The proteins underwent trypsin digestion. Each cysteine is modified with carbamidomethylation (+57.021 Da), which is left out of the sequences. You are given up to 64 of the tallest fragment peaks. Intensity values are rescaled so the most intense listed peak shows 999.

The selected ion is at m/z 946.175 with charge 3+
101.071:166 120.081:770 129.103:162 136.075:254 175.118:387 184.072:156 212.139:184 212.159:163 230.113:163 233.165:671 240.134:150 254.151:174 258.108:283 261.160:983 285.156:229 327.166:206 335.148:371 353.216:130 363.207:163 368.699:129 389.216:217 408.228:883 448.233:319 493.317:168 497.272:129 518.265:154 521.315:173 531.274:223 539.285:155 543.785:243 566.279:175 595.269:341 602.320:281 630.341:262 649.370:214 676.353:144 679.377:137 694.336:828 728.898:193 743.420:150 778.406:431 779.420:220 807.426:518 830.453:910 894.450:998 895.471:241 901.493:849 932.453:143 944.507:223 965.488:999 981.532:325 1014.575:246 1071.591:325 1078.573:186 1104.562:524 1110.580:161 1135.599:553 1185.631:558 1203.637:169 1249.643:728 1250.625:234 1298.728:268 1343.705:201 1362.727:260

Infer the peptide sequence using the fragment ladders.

The precursor ion at m/z 946.175 carries charge 3+, so its neutral mass is 2835.503 Da.

Beginning at water plus a proton (19.018), read the y ions from the C-terminus:
y1 175.118: +156.100 = R
y2 335.148: +160.030 = C(+57.02)
y3 448.233: +113.085 = L/I
y4 595.269: +147.036 = M(+15.99)
y5 694.336: +99.067 = V
y6 807.426: +113.090 = L/I
y7 894.450: +87.024 = S
y8 965.488: +71.038 = A
y9 1078.573: +113.085 = L/I
y10 1135.599: +57.026 = G
y11 1249.643: +114.044 = N
y12 1362.727: +113.084 = L/I
From the last y ion up to MH+: 1473.78 = residues not identified by this step

b series, read from the N-terminus, starting from a proton (1.007):
b2 261.160: +260.153 = possibly F + L/I (order not shown)
b3 408.228: +147.068 = F
b4 521.315: +113.087 = L/I
b5 649.370: +128.055 = Q
b6 778.406: +129.036 = E
b ion 1104.562: +326.156 = residues not identified by this step
b ion 1203.637: +99.075 = V

From b 1203.637, y 1362.727 and the neutral mass: 271.15 = residues not identified by this step

The steps fix <260.153>FLQE<326.156>V<271.15>LNGLASLVM[Oxidation]LCR, where a mass stands for residues that they leave open. L is written for L/I.

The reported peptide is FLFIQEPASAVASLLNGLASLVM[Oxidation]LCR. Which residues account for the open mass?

The gap of 260.153 is FL, calculated 260.152.
The gap of 326.156 is PASA, calculated 326.159.
The gap of 271.15 is ASL, calculated 271.153.
The whole peptide comes to 2835.503 Da, against 2835.503 measured.

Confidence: 99%
Interpreted peaks:
* 175.118 = y1
* 335.148 = y2
* 448.233 = y3
* 595.269 = y4
* 694.336 = y5
* 807.426 = y6
* 894.450 = y7
* 965.488 = y8
* 1078.573 = y9
* 1135.599 = y10
* 1249.643 = y11
* 1362.727 = y12
* 981.532 = y19++
* 261.160 = b2
* 408.228 = b3
* 521.315 = b4
* 649.370 = b5
* 778.406 = b6
* 1104.562 = b10
* 1203.637 = b11
* 630.341 = y5-CH4SO
* 743.420 = y6-CH4SO
* 830.453 = y7-CH4SO
* 901.493 = y8-CH4SO
* 1014.575 = y9-CH4SO
* 531.274 = y9-NH3++
* 1071.591 = y10-CH4SO
* 1298.728 = y12-CH4SO
* 1185.631 = b11-H2O
* 1343.705 = b13-H2O
* 233.165 = a2
* 493.317 = a4
* 230.113 = int(ASA)
* 258.108 = int(QE)
* 285.156 = int(LNG)
* 327.166 = int(PASA)
* 389.216 = int(FIQ)
* 497.272 = int(PASAVA)
* 101.071 = Q immonium
* 120.081 = F immonium